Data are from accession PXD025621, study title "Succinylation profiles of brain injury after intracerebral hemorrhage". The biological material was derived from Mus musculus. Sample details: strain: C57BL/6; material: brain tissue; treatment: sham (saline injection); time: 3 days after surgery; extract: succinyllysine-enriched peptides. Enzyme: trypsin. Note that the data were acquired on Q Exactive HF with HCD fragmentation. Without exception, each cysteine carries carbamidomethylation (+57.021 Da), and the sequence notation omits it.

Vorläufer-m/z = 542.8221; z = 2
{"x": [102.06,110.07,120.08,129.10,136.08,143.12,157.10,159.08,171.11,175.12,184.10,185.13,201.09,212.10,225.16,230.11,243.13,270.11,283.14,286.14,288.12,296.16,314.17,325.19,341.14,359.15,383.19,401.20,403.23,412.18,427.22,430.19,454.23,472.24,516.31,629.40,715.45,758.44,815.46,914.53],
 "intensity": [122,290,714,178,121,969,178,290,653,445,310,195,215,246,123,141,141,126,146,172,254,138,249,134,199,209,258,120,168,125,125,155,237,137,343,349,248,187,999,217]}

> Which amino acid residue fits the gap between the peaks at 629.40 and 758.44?
The spacing of 129.04 matches glutamate (E), whose residue mass is 129.04.

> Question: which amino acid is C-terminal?
The residue is arginine (R).

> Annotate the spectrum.
y1 = 175.12 | y2 = 403.23 | y3 = 516.31 | y4 = 629.40 | y5 = 758.44 | y6 = 815.46 | y7 = 914.53 | b2 = 171.11 | a2 = 143.12 | int(VG-CO) = 129.10 | int(VG) = 157.10 | int(EI) = 243.13 | int(VGE) = 286.14 | E immonium = 102.06

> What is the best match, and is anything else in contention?
GLVGEIIK[Succinyl]R, almost certain

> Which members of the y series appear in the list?
y1, y2, y3, y4, y5, y6 and y7.

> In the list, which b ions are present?
b2.

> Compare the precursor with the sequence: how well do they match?
Calc. m/z 542.8217, error +0.8 ppm.